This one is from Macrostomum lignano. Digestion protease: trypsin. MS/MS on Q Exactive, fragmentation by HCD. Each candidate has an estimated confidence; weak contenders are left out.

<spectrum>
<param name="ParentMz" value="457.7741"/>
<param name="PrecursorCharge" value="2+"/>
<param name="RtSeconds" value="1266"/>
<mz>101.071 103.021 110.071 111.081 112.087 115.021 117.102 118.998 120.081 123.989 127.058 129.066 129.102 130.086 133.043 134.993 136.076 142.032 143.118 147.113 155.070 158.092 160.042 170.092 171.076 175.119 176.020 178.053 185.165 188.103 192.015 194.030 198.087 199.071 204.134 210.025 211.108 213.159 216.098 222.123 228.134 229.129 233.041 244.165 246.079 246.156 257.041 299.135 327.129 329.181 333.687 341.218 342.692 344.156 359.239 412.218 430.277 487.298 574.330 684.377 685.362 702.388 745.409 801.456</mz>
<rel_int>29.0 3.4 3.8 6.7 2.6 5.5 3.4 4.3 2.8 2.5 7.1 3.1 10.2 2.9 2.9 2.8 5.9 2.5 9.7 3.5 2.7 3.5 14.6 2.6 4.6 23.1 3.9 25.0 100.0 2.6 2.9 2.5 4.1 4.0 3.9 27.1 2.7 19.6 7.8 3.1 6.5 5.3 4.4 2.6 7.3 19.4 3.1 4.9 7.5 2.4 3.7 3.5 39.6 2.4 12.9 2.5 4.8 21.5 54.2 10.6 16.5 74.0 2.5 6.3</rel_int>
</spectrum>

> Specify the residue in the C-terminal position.
Arginine (R).

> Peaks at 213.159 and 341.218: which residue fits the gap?
gap=128.059; residue=glutamine (Q); residue mass=128.059

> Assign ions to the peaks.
{"175.119": "y1", "246.156": "y2", "359.239": "y3", "430.277": "y4", "487.298": "y5", "574.330": "y6", "702.388": "y7", "801.456": "y8", "213.159": "b2", "341.218": "b3", "158.092": "y1-NH3", "229.129": "y2-NH3", "684.377": "y7-H2O", "685.362": "y7-NH3", "342.692": "y7-H2O++", "185.165": "a2", "129.066": "int. GA", "188.103": "int. QS-CO", "198.087": "int. QS-H2O", "216.098": "int. QS", "228.134": "int. VQ", "329.181": "int. SGAI", "344.156": "int. QSGA", "101.071": "imm(Q)", "112.087": "imm(R-NH3)"}

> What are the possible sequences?
LVQSGAIAR
Chance of being right: 99%

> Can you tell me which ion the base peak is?
Peak m/z 185.165 -> a2: the first 2 residues (LV), charge 1+, minus CO.

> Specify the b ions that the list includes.
b2 and b3.